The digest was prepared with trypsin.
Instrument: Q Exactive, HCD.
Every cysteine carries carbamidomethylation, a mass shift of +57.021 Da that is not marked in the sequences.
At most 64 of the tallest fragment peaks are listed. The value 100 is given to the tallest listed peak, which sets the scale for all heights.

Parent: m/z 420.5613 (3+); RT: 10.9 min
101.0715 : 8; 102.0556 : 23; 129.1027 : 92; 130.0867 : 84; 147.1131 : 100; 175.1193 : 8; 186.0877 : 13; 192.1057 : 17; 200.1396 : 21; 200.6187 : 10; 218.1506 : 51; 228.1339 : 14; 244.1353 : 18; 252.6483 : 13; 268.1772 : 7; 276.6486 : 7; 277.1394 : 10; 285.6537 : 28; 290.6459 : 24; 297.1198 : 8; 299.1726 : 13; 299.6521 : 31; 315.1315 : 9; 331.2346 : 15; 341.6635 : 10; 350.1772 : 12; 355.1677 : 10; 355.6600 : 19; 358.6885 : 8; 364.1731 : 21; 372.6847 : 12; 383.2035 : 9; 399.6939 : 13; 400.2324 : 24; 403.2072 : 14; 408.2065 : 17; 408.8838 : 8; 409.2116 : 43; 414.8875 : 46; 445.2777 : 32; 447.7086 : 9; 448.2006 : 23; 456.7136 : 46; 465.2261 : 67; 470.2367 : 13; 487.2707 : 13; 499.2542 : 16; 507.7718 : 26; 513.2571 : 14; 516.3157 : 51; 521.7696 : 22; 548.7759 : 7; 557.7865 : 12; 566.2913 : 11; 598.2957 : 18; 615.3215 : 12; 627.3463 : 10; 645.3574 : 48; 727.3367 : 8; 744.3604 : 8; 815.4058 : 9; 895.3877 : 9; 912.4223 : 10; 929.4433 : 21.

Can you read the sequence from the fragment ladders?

Precursor m/z 420.5613 at 3+ works out to 1258.662 Da neutral mass.

y series | from C-terminus | start H2O + H+ (19.018):
y1 147.1131: +128.0953 = K
y2 218.1506: +71.0375 = A
y3 331.2346: +113.0840 = L/I
y4 445.2777: +114.0431 = N
y5 516.3157: +71.0380 = A
y6 645.3574: +129.0417 = E
From the last y ion to the intact peptide (MH+): 614.31 = an unresolved gap

Reading from the N-terminal end, the b series starts at a proton (1.007):
b(n) 400.2324: +399.2251 = an unresolved gap
b(n) 487.2707: +87.0383 = S
b(n) 615.3215: +128.0508 = Q
b(n) 744.3604: +129.0389 = E
b(n) 815.4058: +71.0454 = A
b(n) 929.4433: +114.0375 = N
The whole peptide (MH+ - H2O) lies 312.22 above the last b ion, matching maybe R + R

Sequence with mass gaps: <gap 399.2251>SQEANLAK. Leu and Ile weigh the same, so both are written L.

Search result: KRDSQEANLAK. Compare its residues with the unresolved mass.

The gap of 399.2251 is KRD, calculated 399.223.
Total: 1258.663 Da calculated, 1258.662 Da from the precursor.

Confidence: very strong, 99%
Annotated peaks: 147.1131 y1 | 218.1506 y2 | 331.2346 y3 | 445.2777 y4 | 516.3157 y5 | 645.3574 y6 | 566.2913 y10++ | 400.2324 b3 | 200.6187 b3++ | 487.2707 b4 | 244.1353 b4++ | 615.3215 b5 | 744.3604 b6 | 372.6847 b6++ | 815.4058 b7 | 408.2065 b7++ | 929.4433 b8 | 465.2261 b8++ | 521.7696 b9++ | 129.1027 y1-H2O | 130.0867 y1-NH3 | 200.1396 y2-H2O | 627.3463 y6-H2O | 557.7865 y10-NH3++ | 268.1772 b2-NH3 | 383.2035 b3-NH3 | 192.1057 b3-NH3++ | 470.2367 b4-NH3 | 598.2957 b5-NH3 | 299.6521 b5-NH3++ | 727.3367 b6-NH3 | 364.1731 b6-NH3++ | 399.6939 b7-NH3++ | 912.4223 b8-NH3 | 456.7136 b8-NH3++ | 513.2571 b9-NH3++ | 548.7759 b10-NH3++ | 414.8875 prec-NH3+++ | 186.0877 internal-AN | 228.1339 internal-NL | 297.1198 internal-EAN-H2O | 299.1726 internal-ANL | 315.1315 internal-EAN | 101.0715 imm. Q | 102.0556 imm. E